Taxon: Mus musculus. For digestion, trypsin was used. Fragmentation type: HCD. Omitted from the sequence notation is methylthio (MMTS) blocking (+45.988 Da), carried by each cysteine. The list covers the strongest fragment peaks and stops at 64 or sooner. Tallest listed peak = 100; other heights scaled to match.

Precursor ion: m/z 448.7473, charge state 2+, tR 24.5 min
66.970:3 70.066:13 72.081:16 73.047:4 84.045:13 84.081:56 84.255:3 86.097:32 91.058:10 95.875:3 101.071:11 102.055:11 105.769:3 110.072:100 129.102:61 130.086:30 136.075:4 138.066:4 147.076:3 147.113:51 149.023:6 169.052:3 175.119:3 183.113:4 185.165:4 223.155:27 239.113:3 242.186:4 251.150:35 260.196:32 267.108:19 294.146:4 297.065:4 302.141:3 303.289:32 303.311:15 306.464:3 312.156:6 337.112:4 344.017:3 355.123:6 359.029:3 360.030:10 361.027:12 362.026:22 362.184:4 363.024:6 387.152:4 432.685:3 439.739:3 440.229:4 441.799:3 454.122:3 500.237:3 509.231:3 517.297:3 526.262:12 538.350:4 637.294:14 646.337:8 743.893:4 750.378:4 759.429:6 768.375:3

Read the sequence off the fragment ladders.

The 2+ precursor at m/z 448.7473 corresponds to a neutral mass of 895.480 Da.

y series (read from the C-terminus; start 19.018, water plus a proton):
y1 147.113: +128.095 = K
y2 260.196: +113.083 = L/I
y4 517.297: +257.101 = a gap that may be A + W, or E + Q (this step gives no order)
y5 646.337: +129.040 = E
y6 759.429: +113.092 = L/I
Spacing between the final y ion and MH+: 137.06 = H

b series, read from the N-terminus, starting from a proton (1.007):
b2 251.150: +250.143 = a gap that may be H + L/I (this step gives no order)
b4 509.231: +258.081 = possibly E + E
b5 637.294: +128.063 = Q
b6 750.378: +113.084 = L/I
Delta (MH+ - H2O - last b): 128.10 = K

Between the cleavages of b 509.231 and y 517.297, by the precursor mass: 129.03 = E

HLEEQLK is the matched peptide, and its calculated mass is 895.476 Da. The ladders do not distinguish L from I.

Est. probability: 0.99
Fragment ions: 147.113 y1; 260.196 y2; 517.297 y4; 646.337 y5; 759.429 y6; 251.150 b2; 509.231 b4; 637.294 b5; 750.378 b6; 129.102 y1-H2O; 130.086 y1-NH3; 242.186 y2-H2O; 362.184 b3-H2O; 223.155 a2; 439.739 p-H2O++; 440.229 p-NH3++; 387.152 internal-EEQ; 500.237 internal-LEEQ; 84.045 immonium E-H2O; 84.081 immonium K-NH3; 86.097 immonium L/I; 101.071 immonium Q; 102.055 immonium E; 110.072 immonium H